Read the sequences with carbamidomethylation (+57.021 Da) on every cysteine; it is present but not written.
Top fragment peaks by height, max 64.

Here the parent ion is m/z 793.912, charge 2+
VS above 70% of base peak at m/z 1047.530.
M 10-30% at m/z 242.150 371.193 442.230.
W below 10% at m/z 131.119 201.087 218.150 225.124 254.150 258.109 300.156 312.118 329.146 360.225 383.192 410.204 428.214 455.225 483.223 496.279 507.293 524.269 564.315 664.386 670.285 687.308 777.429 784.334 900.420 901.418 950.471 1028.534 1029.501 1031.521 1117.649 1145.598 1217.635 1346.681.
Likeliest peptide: LQEAVPGDNVGFNVK, very strong, 99%
Theoretical neutral mass: 1585.8100 Da
Backbone bonds with an ion: 7 of 14
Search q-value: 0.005
Peptide ends: one end was not made by the enzyme
Fragment ions:
360.23 → y3
507.29 → y4
564.32 → y5
777.43 → y7
1145.60 → y11
242.15 → b2
371.19 → b3
442.23 → b4
1029.50 → y10-NH3
225.12 → b2-NH3
524.27 → b5-NH3
254.15 → int(VPG)
300.16 → int(EAV)
329.15 → int(QEA)
428.21 → int(QEAV)
483.22 → int(PGDNV)

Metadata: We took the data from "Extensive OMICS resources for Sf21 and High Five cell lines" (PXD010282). Species in the dataset: Spodoptera frugiperda and Trichoplusia ni. Sample details: strain: High Five; material: cells; extract: tryptic peptides, high pH reversed-phase prefractionated; method: MaxQuant Andromeda peak list, HCD FTMS. Enzyme: trypsin. Charge deconvolution was applied to those fragments whose charge was readable.